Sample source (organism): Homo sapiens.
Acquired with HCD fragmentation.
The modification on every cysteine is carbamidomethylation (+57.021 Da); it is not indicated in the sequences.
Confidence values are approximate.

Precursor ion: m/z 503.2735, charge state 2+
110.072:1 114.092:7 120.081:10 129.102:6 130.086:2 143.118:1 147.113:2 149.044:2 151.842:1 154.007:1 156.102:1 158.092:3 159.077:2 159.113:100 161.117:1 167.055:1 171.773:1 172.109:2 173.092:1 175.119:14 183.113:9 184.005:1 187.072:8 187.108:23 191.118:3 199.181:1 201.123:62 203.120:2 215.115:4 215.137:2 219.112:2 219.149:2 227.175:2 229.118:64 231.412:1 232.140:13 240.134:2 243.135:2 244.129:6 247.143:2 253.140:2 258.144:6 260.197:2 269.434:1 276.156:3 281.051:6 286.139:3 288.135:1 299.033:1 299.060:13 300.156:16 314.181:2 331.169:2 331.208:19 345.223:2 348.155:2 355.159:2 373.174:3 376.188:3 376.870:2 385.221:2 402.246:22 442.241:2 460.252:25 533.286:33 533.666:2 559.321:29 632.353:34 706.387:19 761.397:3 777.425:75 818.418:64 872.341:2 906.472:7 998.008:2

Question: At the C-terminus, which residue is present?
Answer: Arginine, R.

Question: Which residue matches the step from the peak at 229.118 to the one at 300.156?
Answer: Observed 71.038, residue mass 71.037, matched to alanine (A).

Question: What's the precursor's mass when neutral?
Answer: Applying (m/z − 1.00728) × 2 yields 1004.532 Da.

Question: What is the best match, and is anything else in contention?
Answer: VEAFVEVGR [99%]

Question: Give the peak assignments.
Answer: {"175.119": "y1", "232.140": "y2", "331.208": "y3", "460.252": "y4", "559.321": "y5", "706.387": "y6", "777.425": "y7", "906.472": "y8", "229.118": "b2", "300.156": "b3", "158.092": "y1-NH3", "215.115": "y2-NH3", "314.181": "y3-NH3", "442.241": "y4-H2O", "201.123": "a2", "191.118": "int. AF-CO", "219.112": "int. AF", "219.149": "int. FV-CO", "247.143": "int. FV", "286.139": "int. EVG", "348.155": "int. EAF", "376.188": "int. FVE", "120.081": "immonium F"}

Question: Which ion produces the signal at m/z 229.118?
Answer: m/z 229.118, ion b2, the first 2 residues (VE), charge 1+.

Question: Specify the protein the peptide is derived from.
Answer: 2-amino-3-ketobutyrate coenzyme A ligase, mitochondrial (GCAT, O75600), residues 405 to 413.

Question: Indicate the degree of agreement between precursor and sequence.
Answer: The calculated m/z is 503.2718, so the error is +3.3 ppm.